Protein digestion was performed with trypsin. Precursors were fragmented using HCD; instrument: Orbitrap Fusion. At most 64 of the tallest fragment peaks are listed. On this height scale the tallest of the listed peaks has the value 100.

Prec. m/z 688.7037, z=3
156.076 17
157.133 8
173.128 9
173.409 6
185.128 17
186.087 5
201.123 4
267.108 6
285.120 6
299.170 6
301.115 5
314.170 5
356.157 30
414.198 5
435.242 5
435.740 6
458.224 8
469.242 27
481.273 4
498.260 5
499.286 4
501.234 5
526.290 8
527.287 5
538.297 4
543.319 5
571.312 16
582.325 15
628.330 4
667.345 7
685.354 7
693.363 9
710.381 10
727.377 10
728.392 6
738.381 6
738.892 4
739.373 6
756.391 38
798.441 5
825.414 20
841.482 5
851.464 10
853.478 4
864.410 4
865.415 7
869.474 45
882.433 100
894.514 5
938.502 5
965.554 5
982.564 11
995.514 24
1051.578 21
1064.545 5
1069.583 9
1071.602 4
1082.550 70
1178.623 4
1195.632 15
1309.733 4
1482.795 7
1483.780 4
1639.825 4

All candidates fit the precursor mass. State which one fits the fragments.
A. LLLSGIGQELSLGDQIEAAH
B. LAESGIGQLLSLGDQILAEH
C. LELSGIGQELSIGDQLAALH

B, that is, LAESGIGQLLSLGDQILAEH. In terms of matched b and y ions, the counts are 1 for A, 22 for B and 2 for C.

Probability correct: 99%
Ion assignments: y8 at 882.433, y10 at 1082.550, b9 at 869.474, b8 at 756.391, y3 at 356.157, y4 at 469.242, y9 at 995.514, b11-H2O at 1051.578, y7 at 825.414, b2 at 185.128, y1 at 156.076, b6 at 571.312, y5 at 582.325, y11 at 1195.632, b10 at 982.564, b9-H2O at 851.464, y6 at 710.381, internal-LS-CO at 173.128, b11 at 1069.583, y6-NH3 at 693.363, a2 at 157.133, b5 at 458.224, y8-NH3 at 865.415, b15 at 1482.795, b8-H2O at 738.381, b8-NH3 at 739.373, a8 at 728.392, y2-H2O at 267.108, y2 at 285.120, internal-IGQ at 299.170, y10-H2O at 1064.545, internal-LGDQ at 414.198, b3 at 314.170, internal-GQ at 186.087, a9 at 841.482, internal-GDQ at 301.115, y9^2 at 498.260, b7 at 628.330, internal-LS at 201.123, y14-NH3^2 at 738.892, y11-NH3 at 1178.623, y8-H2O at 864.410